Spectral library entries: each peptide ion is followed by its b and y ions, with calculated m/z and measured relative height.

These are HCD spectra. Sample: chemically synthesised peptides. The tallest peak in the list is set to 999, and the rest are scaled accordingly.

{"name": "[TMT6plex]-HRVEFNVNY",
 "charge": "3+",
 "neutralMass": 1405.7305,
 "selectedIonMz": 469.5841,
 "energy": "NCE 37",
 "peaks": [[182.081,110,"y1"],[262.169,40,"b2²⁺"],[296.124,10,"y2"],[311.703,20,"b3²⁺"],[367.229,40,"b1"],[376.224,270,"b4²⁺"],[449.758,170,"b5²⁺"],[506.780,999,"b6²⁺"],[556.314,60,"b7²⁺"],[613.336,70,"b8²⁺"],[751.441,30,"b4"],[898.510,30,"b5"],[1012.553,130,"b6"]]}

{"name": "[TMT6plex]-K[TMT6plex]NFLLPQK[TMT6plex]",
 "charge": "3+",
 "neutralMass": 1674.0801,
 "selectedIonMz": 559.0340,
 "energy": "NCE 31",
 "peaks": [[294.218,30,"b1²⁺"],[301.197,320,"y3²⁺"],[351.239,40,"b2²⁺"],[357.739,40,"y4²⁺"],[376.276,100,"y1"],[424.773,210,"b3²⁺"],[481.315,639,"b4²⁺"],[504.334,60,"y2"],[537.857,999,"b5²⁺"],[586.384,10,"b6²⁺"],[601.387,699,"y3"],[650.413,20,"b7²⁺"],[714.471,110,"y4"],[827.555,30,"y5"],[848.539,10,"b3"],[961.624,50,"b4"],[1074.708,90,"b5"]]}

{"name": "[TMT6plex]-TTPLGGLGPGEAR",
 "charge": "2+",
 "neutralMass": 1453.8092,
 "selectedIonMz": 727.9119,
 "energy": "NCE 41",
 "peaks": [[175.119,719,"y1"],[246.156,999,"y2"],[331.218,919,"b1"],[375.199,30,"y3"],[432.266,689,"b2"],[529.273,200,"y5"],[586.294,250,"y6"],[642.402,180,"b4"],[699.424,180,"b5"],[756.445,639,"b6"],[813.421,410,"y9"],[869.529,170,"b7"],[926.551,450,"b8"],[1023.558,989,"y11"],[1124.606,210,"y12"],[1209.668,70,"b11"]]}

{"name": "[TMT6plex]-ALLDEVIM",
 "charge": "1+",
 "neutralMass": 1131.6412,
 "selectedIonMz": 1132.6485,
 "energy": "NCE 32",
 "peaks": [[301.207,170,"b1"],[414.291,280,"b2"],[527.375,220,"b3"],[642.402,649,"b4"],[771.445,999,"b5"],[870.513,839,"b6"],[983.597,370,"b7"]]}

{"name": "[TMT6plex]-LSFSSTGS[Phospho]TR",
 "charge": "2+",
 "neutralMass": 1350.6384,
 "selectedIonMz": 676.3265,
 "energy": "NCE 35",
 "peaks": [[175.119,999,"y1"],[276.167,789,"y2"],[343.254,769,"b1"],[430.286,549,"b2"],[577.355,240,"b3"],[664.387,330,"b4"],[751.419,360,"b5"],[852.466,280,"b6"],[909.488,150,"b7"]]}

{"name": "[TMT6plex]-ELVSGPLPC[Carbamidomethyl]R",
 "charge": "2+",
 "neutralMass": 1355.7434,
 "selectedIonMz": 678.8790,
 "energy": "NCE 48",
 "peaks": [[175.119,390,"y1"],[335.150,40,"y2"],[359.213,999,"b1"],[432.202,170,"y3"],[472.297,569,"b2"],[545.286,20,"y4"],[571.365,210,"b3"],[642.339,40,"y5"],[658.397,150,"b4"],[699.361,40,"y6"],[715.419,260,"b5"],[786.393,50,"y7"],[812.472,20,"b6"],[885.461,20,"y8"],[998.545,30,"y9"]]}

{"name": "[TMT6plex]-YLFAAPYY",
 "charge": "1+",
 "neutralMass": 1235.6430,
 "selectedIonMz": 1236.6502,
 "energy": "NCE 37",
 "peaks": [[182.081,10,"y1"],[345.145,110,"y2"],[393.234,729,"b1"],[442.197,40,"y3"],[506.318,799,"b2"],[653.386,999,"b3"],[724.423,629,"b4"],[795.460,120,"b5"],[892.513,40,"b6"],[1055.576,20,"b7"]]}

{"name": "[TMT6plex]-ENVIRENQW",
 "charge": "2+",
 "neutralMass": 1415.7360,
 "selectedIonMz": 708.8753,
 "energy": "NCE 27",
 "peaks": [[205.097,80,"y1"],[333.156,60,"y2"],[359.213,300,"b1"],[421.258,170,"b5²⁺"],[473.256,150,"b2"],[485.780,200,"b6²⁺"],[542.801,280,"b7²⁺"],[572.324,360,"b3"],[606.830,999,"b8²⁺"],[685.408,619,"b4"],[732.342,190,"y5"],[845.426,210,"y6"],[944.495,140,"y7"],[970.552,70,"b6"],[1058.538,559,"y8"],[1084.595,60,"b7"],[1212.653,70,"b8"]]}

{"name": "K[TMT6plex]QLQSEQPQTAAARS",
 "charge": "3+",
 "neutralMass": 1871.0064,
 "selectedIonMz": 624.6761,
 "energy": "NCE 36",
 "peaks": [[243.666,60,"b2²⁺"],[262.151,40,"y2"],[300.208,70,"b3²⁺"],[333.188,70,"y3"],[364.237,30,"b4²⁺"],[401.214,160,"y8²⁺"],[404.225,140,"y4"],[407.753,30,"b5²⁺"],[475.262,120,"y5"],[486.324,759,"b2"],[576.310,260,"y6"],[599.408,420,"b3"],[704.369,130,"y7"],[727.466,220,"b4"],[801.421,999,"y8"],[814.498,70,"b5"],[929.480,130,"y9"],[943.541,120,"b6"],[1058.522,40,"y10"],[1071.600,90,"b7"],[1145.555,120,"y11"]]}

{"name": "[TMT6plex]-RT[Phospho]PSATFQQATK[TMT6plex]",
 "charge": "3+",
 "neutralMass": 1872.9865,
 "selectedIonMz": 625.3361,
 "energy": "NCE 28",
 "peaks": [[239.165,30,"y2²⁺"],[284.146,180,"b2²⁺"],[376.189,100,"b4²⁺"],[376.276,300,"y1"],[386.271,30,"b1"],[411.707,90,"b5²⁺"],[462.231,50,"b6²⁺"],[477.323,659,"y2"],[535.765,120,"b7²⁺"],[548.361,769,"y3"],[567.285,100,"b2"],[599.795,559,"b8²⁺"],[654.361,999,"y10²⁺"],[663.824,430,"b9²⁺"],[664.338,290,"b3"],[676.419,539,"y4"],[699.342,280,"b10²⁺"],[804.478,220,"y5"],[951.546,110,"y6"],[1052.594,130,"y7"],[1123.631,80,"y8"],[1198.582,40,"b8"],[1307.716,70,"y10"]]}

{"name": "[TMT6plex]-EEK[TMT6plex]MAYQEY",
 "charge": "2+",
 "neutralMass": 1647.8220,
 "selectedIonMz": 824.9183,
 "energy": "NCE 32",
 "peaks": [[182.081,70,"y1"],[359.213,120,"b1"],[439.182,20,"y3"],[488.255,140,"b2"],[488.781,230,"b4²⁺"],[524.299,589,"b5²⁺"],[605.831,589,"b6²⁺"],[669.860,999,"b7²⁺"],[734.381,789,"b8²⁺"],[845.513,90,"b3"],[976.554,120,"b4"],[1047.591,180,"b5"],[1161.581,70,"y7"],[1210.654,130,"b6"],[1290.624,70,"y8"],[1338.713,40,"b7"]]}

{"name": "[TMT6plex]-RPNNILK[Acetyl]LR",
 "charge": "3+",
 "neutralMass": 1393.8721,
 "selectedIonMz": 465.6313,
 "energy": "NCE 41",
 "peaks": [[175.119,619,"y1"],[193.639,90,"b1²⁺"],[288.203,170,"y2"],[299.187,80,"b3²⁺"],[356.209,400,"b4²⁺"],[386.271,70,"b1"],[412.751,470,"b5²⁺"],[458.309,599,"y3"],[469.293,420,"b6²⁺"],[505.311,30,"y8²⁺"],[554.345,270,"b7²⁺"],[571.393,999,"y4"],[597.367,50,"b3"],[684.477,200,"y5"],[711.410,70,"b4"],[798.520,120,"y6"],[824.494,90,"b5"],[912.562,60,"y7"],[937.578,120,"b6"],[1009.615,200,"y8"]]}

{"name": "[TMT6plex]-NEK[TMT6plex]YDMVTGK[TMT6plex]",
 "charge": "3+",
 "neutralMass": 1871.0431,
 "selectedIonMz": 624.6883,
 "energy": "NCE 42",
 "peaks": [[344.213,150,"b1"],[376.276,150,"y1"],[415.760,80,"b3²⁺"],[433.297,270,"y2"],[473.256,150,"b2"],[497.292,50,"b4²⁺"],[534.345,380,"y3"],[554.806,999,"b5²⁺"],[620.326,150,"b6²⁺"],[633.413,120,"y4"],[669.860,60,"b7²⁺"],[700.405,30,"y8²⁺"],[748.895,10,"b9²⁺"],[764.454,190,"y5"],[764.926,30,"y9²⁺"],[830.514,10,"b3"],[879.481,80,"y6"],[1042.544,30,"y7"],[1108.604,60,"b5"],[1239.644,20,"b6"]]}